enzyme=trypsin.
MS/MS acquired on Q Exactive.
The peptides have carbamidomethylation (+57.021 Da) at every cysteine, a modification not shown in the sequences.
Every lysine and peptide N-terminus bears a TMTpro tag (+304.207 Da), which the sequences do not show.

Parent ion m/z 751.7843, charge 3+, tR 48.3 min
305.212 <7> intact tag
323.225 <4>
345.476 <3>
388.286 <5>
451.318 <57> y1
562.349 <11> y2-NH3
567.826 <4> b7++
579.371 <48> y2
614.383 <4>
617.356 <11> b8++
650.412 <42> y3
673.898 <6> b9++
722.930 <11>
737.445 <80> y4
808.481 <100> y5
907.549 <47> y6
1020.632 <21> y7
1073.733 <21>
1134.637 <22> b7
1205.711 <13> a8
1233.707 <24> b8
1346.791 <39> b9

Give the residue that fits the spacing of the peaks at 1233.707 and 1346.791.
The gap amounts to 113.084; the matching residue is leucine or isoleucine (L/I) at residue mass 113.084.

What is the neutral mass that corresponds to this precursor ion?
The calculation (m/z − 1.00728) × 3 returns 2252.331 Da.

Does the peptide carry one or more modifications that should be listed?
None.

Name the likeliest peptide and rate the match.
IRTTETQVLVASAQK
Match probability: 0.99